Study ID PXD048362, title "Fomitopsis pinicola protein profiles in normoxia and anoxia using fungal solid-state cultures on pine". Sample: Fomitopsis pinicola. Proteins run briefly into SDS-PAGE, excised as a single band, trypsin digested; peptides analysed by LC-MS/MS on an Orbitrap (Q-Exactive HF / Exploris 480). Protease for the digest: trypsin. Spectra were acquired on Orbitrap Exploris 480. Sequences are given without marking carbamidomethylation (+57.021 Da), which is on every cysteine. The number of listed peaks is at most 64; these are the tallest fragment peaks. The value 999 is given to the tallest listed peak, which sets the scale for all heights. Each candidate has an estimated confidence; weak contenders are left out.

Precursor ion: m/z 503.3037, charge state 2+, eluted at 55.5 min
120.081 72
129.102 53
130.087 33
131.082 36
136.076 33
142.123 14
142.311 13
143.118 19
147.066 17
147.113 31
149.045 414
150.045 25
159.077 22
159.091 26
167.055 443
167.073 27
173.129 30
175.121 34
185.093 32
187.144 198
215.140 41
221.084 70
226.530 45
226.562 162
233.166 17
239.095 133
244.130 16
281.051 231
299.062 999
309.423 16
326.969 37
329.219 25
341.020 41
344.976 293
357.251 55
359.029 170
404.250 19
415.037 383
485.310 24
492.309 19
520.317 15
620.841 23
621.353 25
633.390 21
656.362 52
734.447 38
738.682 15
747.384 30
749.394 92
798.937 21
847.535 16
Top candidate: SAITLYPIK
Est. probability: 90%
Next best: none found
Mass error: +2.2 ppm; Matched intensity: 7%; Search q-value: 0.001; From protein: Cytochrome P450 (FOMPIDRAFT_149332, S8FAZ6); Residues: 482-490; Neutral mass: 1004.593 Da; Stretches of unproven order: S1-A2, P7-I8
Peak labels:
ion	m/z
y1-H2O+	129.102
y1-NH3+	130.087
a2+	131.082
immonium Y	136.076
y1+	147.113
b2+	159.077
y3+	357.251
y4+	520.317
y5+	633.390
y6+	734.447
y7+	847.535